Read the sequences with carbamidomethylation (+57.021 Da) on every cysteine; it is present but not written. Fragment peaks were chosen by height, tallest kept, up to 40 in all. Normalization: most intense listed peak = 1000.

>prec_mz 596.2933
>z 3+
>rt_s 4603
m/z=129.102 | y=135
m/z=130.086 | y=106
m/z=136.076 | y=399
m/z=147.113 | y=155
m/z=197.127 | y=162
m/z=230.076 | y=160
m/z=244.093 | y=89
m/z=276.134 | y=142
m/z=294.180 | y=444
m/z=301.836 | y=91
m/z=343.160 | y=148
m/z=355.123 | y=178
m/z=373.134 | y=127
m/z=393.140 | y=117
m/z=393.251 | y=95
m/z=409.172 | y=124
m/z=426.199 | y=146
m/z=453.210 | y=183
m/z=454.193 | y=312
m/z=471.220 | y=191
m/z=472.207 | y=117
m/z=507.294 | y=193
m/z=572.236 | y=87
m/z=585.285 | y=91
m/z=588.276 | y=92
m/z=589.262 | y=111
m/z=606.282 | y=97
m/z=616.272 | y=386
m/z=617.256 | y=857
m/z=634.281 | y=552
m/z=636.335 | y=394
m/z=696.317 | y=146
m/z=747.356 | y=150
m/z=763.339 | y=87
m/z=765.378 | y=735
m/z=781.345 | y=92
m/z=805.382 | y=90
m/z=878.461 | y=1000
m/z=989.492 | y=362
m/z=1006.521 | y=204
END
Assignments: y1 147.113 | y2 294.180 | y3 393.251 | y3^2 197.127 | y4 507.294 | y5 636.335 | y6 765.378 | y7 878.461 | y8 1006.521 | b4 471.220 | b5 634.281 | b6 781.345 | y1-H2O 129.102 | y1-NH3 130.086 | y8-NH3 989.492 | b4-H2O 453.210 | b4-NH3 454.193 | b5-H2O 616.272 | b5-NH3 617.256 | b6-H2O 763.339 | internal DN 230.076 | internal EN 244.093 | internal FQ 276.134 | internal LDN 343.160 | internal EEN-H2O 355.123 | internal EEN 373.134 | internal DNY 393.140 | internal EENV 472.207 | immonium Y 136.076
Rank 1: QLDNYFQLEENVFK
Confidence in the match: high, 99%
Modifications: none; Chemical formula: C82H119N19O26; Calculated monoisotopic mass: 1785.8574 Da; Error: +0.4 ppm; Matched intensity: 87%; Cleavages seen: 10 of 13; Observed mass: 1785.858 Da

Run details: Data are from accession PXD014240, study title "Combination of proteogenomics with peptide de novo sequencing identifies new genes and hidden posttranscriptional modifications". The sample material stems from Sordaria macrospora. Experimental condition: strain: R19027 (wild type); genotype: wild type; genome: PRJNA391581; material: mycelium; time: 7 days; medium: BMM liquid medium; method: trypsin digestion, pH 8. Proteolysis was carried out with trypsin.